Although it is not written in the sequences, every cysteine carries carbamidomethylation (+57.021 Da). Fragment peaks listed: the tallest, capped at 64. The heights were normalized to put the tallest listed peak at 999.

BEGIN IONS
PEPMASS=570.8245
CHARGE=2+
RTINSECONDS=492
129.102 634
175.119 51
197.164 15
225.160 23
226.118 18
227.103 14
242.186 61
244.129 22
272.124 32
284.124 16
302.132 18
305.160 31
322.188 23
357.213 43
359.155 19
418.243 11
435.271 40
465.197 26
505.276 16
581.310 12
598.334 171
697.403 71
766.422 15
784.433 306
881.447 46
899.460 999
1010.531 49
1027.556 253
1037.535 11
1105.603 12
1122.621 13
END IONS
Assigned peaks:
- y1+ +R, 175.119
- y2+ +F, 322.188
- y3+ +I, 435.271
- y4+ +Y, 598.334
- y5+ +V, 697.403
- y6+ +S, 784.433
- y7+ +D, 899.460
- y8+ +K, 1027.556
- b2+ +LK, 242.186
- b3+ +D, 357.213
- y2-NH3+, 305.160
- y3-NH3+, 418.243
- y4-NH3+, 581.310
- y6-H2O+, 766.422
- y7-H2O+, 881.447
- y8-NH3+, 1010.531
- y8-H2O++, 505.276
- b2-NH3+, 225.160
- internal KD, 244.129
- internal DSV-H2O, 284.124
- internal DSV, 302.132
- internal DSVY, 465.197
Peptide call: LKDSVYIFR
Assignment confidence: 0.99
Calculated monoisotopic mass: 1139.6339 Da
Mass error: +0.5 ppm
Explained intensity: 75%
Precursor neutral mass: 1139.634 Da
Residues whose order the peaks leave open: none

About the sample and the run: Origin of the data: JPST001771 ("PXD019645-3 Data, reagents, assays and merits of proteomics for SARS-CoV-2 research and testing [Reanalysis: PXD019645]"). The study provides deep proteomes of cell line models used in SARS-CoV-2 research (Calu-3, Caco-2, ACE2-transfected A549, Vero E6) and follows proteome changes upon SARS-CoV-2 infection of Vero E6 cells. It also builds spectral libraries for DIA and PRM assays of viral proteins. The proteins were cleaved with trypsin. The instrument used was Orbitrap Fusion Lumos.